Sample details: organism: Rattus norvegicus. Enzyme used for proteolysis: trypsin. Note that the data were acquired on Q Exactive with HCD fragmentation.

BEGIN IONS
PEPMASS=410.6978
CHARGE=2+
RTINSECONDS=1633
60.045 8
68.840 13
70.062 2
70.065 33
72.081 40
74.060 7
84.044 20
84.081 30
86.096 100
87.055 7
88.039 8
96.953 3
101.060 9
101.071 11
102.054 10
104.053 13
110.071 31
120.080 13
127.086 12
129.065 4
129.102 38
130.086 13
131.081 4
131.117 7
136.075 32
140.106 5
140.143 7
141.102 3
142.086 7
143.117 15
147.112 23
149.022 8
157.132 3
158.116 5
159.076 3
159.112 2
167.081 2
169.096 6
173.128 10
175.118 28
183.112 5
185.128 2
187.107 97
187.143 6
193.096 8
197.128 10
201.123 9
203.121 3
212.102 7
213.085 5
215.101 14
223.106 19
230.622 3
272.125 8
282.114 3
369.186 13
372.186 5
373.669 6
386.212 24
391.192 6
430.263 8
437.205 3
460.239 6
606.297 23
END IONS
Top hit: DVGYPNR
Est. probability: 0.75
Lower-ranked matches: something unlisted (0.25)
Neutral mass: 819.381 Da
Explained peaks:
* 70.065 = immonium P
* 72.081 = immonium V
* 87.055 = immonium N
* 88.039 = a1
* 136.075 = immonium Y
* 175.118 = y1
* 187.107 = a2
* 215.101 = b2
* 272.125 = b3
* 369.186 = y3-NH3
* 386.212 = y3
* 606.297 = y5